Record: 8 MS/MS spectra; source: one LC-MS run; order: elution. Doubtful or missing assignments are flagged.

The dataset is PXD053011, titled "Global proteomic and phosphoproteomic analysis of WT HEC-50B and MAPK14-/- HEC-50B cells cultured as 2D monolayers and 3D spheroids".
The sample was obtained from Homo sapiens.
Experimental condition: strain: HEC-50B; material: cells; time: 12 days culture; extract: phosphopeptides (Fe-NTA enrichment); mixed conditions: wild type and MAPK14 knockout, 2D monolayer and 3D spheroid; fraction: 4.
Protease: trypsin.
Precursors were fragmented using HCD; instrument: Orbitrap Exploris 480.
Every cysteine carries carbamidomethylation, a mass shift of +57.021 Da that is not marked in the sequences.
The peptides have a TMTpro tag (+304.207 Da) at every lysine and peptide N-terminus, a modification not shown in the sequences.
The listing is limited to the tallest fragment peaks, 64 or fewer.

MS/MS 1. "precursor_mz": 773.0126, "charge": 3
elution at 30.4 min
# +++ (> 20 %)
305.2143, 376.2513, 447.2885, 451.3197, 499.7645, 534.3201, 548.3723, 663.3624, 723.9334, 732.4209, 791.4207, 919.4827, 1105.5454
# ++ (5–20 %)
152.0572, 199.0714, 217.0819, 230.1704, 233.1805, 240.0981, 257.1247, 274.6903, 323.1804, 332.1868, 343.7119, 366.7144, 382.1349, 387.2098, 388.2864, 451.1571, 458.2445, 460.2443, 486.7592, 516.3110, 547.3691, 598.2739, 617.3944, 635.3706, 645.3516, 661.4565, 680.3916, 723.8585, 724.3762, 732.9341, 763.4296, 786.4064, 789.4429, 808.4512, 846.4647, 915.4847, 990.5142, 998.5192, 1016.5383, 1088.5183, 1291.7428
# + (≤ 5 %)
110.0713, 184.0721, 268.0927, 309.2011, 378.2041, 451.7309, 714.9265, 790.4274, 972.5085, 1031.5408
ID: AASEQQADTS(ph)GGDS(ph)PK 0.75; else AASEQQADT(ph)SGGDS(ph)PK 0.25
Localization is not certain.
Protein match: Forkhead box protein K1 (FOXK1, P85037)
Peaks accounted for, taking the likeliest candidate: 451.3197: y1, 548.3723: y2, 274.6903: y2^2, 376.2513: b1, 447.2885: b2, 534.3201: b3, 663.3624: b4, 791.4207: b5, 919.4827: b6, 990.5142: b7, 1105.5454: b8, 617.3944: y3-H3PO4, 309.2011: y3-H3PO4^2, 732.4209: y4-H3PO4, 366.7144: y4-H3PO4^2, 789.4429: y5-H3PO4, 846.4647: y6-H3PO4, 516.3110: b3-H2O, 645.3516: b4-H2O, 972.5085: b7-H2O, 1088.5183: b8-NH3, 635.3706: a4, 763.4296: a5, 199.0714: int(SE-H2O), 217.0819: int(SE), 257.1247: int(QQ), 305.2143: whole tag

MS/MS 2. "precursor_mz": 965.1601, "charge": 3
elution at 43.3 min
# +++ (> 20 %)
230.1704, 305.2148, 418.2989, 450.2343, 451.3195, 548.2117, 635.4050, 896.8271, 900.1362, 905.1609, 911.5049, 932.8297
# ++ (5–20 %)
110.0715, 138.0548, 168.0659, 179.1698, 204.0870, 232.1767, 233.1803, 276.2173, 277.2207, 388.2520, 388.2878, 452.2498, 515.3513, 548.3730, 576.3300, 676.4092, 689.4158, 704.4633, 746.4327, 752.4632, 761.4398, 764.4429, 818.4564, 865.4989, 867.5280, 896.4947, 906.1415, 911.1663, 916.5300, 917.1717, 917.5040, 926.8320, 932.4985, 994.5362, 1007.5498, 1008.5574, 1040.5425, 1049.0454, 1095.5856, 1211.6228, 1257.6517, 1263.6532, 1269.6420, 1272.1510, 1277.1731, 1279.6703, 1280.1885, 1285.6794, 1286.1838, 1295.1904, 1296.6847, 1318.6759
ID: M(ox)TS(ph)LETKTSDTETEPSK 0.40; else M(ox)T(ph)SLETKTSDTETEPSK 0.20; else M(ox)TSLETKTS(ph)DTETEPSK 0.15; else M(ox)TSLET(ph)KTSDTETEPSK 0.10
Localization is not certain.
Peaks accounted for, taking the likeliest candidate: 451.3195: y1, 635.4050: y3, 764.4429: y4, 865.4989: y5, 994.5362: y6, 1095.5856: y7, 452.2498: b1, 746.4327: y4-H2O, 932.4985: precursor-H3PO4^3, 305.2148: whole tag, 932.8297: precursor-H3PO4^3+i

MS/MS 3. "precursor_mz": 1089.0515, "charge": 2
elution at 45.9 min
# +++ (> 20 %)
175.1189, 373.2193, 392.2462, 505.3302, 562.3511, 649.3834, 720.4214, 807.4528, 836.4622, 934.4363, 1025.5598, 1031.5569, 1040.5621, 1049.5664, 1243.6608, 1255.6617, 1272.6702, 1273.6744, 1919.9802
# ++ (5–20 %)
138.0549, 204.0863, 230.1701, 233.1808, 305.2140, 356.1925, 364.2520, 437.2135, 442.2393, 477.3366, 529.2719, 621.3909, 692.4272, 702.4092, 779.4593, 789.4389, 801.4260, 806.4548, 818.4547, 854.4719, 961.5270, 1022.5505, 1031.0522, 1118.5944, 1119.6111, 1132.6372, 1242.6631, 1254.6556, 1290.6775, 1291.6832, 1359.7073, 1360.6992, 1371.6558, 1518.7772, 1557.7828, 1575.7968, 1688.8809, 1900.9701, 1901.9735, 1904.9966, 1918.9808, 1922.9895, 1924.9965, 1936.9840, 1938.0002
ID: SLGSASPGPGQPPLSS(ph)PTR 0.95
Precursor mass error: +1.6 ppm | Bond coverage: 10 of 18 | Protein match: Palmitoyltransferase ZDHHC5 (ZDHHC5, Q9C0B5) | Residues whose order the peaks leave open: P7-G8, P9-Q11, P12-S16, P17-T18
Peaks accounted for: 175.1189: y1, 373.2193: y3, 934.4363: y8, 392.2462: b1, 505.3302: b2, 562.3511: b3, 649.3834: b4, 720.4214: b5, 807.4528: b6, 961.5270: b8, 1243.6608: b11, 356.1925: y3-NH3, 442.2393: y4-H3PO4, 529.2719: y5-H3PO4, 836.4622: y8-H3PO4, 1118.5944: y11-H3PO4, 1272.6702: y13-H3PO4, 1359.7073: y14-H3PO4, 702.4092: b5-H2O, 789.4389: b6-H2O, 1040.5621: b9-H2O, 1904.9966: b18-H3PO4, 364.2520: a1, 477.3366: a2, 621.3909: a4, 692.4272: a5, 779.4593: a6, 437.2135: int(PGPGQ), 305.2140: whole tag, 1360.6992: y14-H3PO4+i

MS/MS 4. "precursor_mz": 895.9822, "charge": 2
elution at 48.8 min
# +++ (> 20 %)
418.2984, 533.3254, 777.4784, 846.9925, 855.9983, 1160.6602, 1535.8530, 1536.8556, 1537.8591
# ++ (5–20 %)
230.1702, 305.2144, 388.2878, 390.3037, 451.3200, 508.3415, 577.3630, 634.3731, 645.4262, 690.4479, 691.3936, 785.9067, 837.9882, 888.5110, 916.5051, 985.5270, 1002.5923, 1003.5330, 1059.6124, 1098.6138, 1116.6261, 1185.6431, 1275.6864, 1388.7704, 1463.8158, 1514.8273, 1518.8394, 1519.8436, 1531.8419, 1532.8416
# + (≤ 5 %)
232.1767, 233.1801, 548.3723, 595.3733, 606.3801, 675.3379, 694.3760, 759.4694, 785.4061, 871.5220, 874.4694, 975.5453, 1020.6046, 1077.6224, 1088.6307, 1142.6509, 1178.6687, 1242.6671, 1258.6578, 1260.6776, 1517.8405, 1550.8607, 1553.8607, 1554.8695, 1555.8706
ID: LDTGPQSLS(ph)GK 0.99
Precursor mass error: +1.5 ppm | Bond coverage: 9 of 10 | Protein match: General transcription factor IIF subunit 1 (GTF2F1, P35269) | Residues whose order the peaks leave open: P5-Q6
Peaks accounted for: 451.3200: y1, 508.3415: y2, 675.3379: y3, 418.2984: b1, 533.3254: b2, 634.3731: b3, 691.3936: b4, 916.5051: b6, 1003.5330: b7, 1116.6261: b8, 577.3630: y3-H3PO4, 690.4479: y4-H3PO4, 777.4784: y5-H3PO4, 1002.5923: y7-H3PO4, 1059.6124: y8-H3PO4, 1160.6602: y9-H3PO4, 1275.6864: y10-H3PO4, 985.5270: b7-H2O, 1098.6138: b8-H2O, 1185.6431: b9-H3PO4, 1242.6671: b10-H3PO4, 390.3037: a1, 606.3801: a3, 888.5110: a6, 975.5453: a7, 1088.6307: a8, 846.9925: precursor-H3PO4^2, 305.2144: whole tag

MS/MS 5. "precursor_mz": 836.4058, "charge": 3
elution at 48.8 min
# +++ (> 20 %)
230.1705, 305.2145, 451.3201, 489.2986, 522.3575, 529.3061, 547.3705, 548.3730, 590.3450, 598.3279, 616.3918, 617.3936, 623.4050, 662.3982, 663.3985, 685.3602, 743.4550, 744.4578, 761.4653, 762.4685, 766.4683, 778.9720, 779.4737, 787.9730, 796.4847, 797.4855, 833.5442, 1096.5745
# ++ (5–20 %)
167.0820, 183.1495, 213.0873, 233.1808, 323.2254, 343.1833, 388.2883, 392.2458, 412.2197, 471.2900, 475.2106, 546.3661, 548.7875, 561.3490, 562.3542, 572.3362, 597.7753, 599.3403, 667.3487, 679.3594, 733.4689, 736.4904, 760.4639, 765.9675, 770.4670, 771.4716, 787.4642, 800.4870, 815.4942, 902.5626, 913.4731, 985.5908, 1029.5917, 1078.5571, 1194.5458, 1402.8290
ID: SHSS(ph)PSLNPDTS(ph)PITAK 0.50; else SHS(ph)SPSLNPDTS(ph)PITAK 0.45
Localization is not certain.
Protein match: PH and SEC7 domain-containing protein 3 (PSD3, Q9NYI0)
Peaks accounted for, taking the likeliest candidate: 451.3201: y1, 522.3575: y2, 623.4050: y3, 736.4904: y4, 833.5442: y5, 392.2458: b1, 529.3061: b2, 1194.5458: b8, 597.7753: b8^2, 902.5626: y6-H3PO4, 598.3279: b3-H2O, 685.3602: b4-H3PO4, 343.1833: b4-H3PO4^2, 475.2106: b6-H2O^2, 1096.5745: b8-H3PO4, 548.7875: b8-H3PO4^2, 412.2197: int(PSLN), 305.2145: whole tag

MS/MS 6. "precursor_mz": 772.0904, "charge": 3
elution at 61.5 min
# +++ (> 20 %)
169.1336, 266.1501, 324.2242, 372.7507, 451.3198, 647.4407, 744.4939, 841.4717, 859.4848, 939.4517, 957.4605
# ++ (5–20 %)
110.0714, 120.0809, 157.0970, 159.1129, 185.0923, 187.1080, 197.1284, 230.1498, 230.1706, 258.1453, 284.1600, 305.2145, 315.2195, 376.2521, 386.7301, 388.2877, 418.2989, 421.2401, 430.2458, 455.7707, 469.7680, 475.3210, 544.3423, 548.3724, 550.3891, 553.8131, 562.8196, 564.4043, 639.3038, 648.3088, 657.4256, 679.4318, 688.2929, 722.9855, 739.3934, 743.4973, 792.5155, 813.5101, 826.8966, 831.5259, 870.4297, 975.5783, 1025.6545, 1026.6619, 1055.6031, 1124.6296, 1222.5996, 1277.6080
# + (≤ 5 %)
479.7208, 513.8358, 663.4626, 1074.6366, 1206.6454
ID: AVS(ph)LDSPVSVGSSPPVK 0.99
Precursor mass error: +0.7 ppm | Bond coverage: 10 of 16 | Protein match: Nuclear receptor coactivator 3 (NCOA3, Q9Y6Q9) | Residues whose order the peaks leave open: S3-D5, P7-V10, G11-S12
Peaks accounted for: 451.3198: y1, 550.3891: y2, 647.4407: y3, 324.2242: y3^2, 744.4939: y4, 372.7507: y4^2, 831.5259: y5, 975.5783: y7, 376.2521: b1, 475.3210: b2, 870.4297: b5, 957.4605: b6, 813.5101: y5-H2O, 544.3423: b3-H3PO4, 657.4256: b4-H3PO4, 859.4848: b6-H3PO4, 939.4517: b6-H2O, 1055.6031: b8-H3PO4, 1222.5996: b9-H2O, 157.0970: int(VG), 159.1129: int(VS-CO), 169.1336: int(PV-CO), 185.0923: int(SP), 187.1080: int(VS), 197.1284: int(PV), 266.1501: int(SPV-H2O), 284.1600: int(SPV), 305.2145: whole tag

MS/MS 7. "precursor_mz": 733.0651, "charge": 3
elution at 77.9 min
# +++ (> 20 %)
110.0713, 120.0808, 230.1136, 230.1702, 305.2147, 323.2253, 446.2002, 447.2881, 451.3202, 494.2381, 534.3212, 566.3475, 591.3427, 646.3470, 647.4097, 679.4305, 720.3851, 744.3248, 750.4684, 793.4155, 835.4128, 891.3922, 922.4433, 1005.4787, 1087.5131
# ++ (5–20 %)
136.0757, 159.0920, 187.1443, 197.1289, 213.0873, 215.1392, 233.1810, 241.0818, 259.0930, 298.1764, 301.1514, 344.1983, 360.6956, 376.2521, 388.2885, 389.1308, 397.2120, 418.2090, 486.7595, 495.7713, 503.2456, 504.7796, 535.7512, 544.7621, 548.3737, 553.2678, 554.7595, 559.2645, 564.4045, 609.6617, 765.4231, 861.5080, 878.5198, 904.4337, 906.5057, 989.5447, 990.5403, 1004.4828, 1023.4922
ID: ST(ph)GNFLTLTQAIDK 0.65; else S(ph)TGNFLTLTQAIDK 0.35
Localization is not certain.
Protein match: Leucine--tRNA ligase, cytoplasmic (LARS1, Q9P2J5)
Peaks accounted for, taking the likeliest candidate: 451.3202: y1, 566.3475: y2, 679.4305: y3, 750.4684: y4, 878.5198: y5, 744.3248: b4, 891.3922: b5, 1004.4828: b6, 861.5080: y5-NH3, 646.3470: b4-H3PO4, 793.4155: b5-H3PO4, 906.5057: b6-H3PO4, 1087.5131: b7-H2O, 187.1443: int(LT-CO), 197.1289: int(LT-H2O), 215.1392: int(LT), 230.1136: int(TQ), 301.1514: int(TQA), 120.0808: imm F, 305.2147: whole tag

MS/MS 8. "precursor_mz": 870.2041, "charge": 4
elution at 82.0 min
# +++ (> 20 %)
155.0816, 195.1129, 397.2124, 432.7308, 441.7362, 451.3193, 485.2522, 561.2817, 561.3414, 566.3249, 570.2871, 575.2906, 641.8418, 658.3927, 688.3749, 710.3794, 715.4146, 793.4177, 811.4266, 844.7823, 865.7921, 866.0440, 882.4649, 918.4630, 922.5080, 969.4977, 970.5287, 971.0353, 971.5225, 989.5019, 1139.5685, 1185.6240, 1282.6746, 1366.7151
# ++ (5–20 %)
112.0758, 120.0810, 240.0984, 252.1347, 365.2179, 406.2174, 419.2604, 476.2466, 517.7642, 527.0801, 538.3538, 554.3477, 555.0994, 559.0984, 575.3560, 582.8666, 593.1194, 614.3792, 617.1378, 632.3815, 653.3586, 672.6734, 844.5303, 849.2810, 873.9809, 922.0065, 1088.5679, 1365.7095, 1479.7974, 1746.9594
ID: NFSGTASTSLLGPPPGLLT(ph)PPVATELSQNAR 0.65; else NFSGTAST(ph)SLLGPPPGLLTPPVATELSQNAR 0.15; else NFSGTASTS(ph)LLGPPPGLLTPPVATELSQNAR 0.15
Localization is not certain.
Protein match: Cell cycle and apoptosis regulator protein 2 (CCAR2, Q8N163)
Peaks accounted for, taking the likeliest candidate: 575.2906: y5, 688.3749: y6, 918.4630: y8, 989.5019: y9, 1088.5679: y10, 1185.6240: y11, 1282.6746: y12, 641.8418: y12^2, 419.2604: b1, 566.3249: b2, 653.3586: b3, 710.3794: b4, 811.4266: b5, 882.4649: b6, 969.4977: b7, 922.0065: y18-H3PO4^2, 970.5287: y19-H3PO4^2, 793.4177: b5-H2O, 1139.5685: b9-H2O, 1366.7151: b11-NH3, 252.1347: int(GPP), 365.2179: int(LGPP), 575.3560: int(PPPGLL), 120.0810: imm F, 971.0353: y19-H3PO4^2+i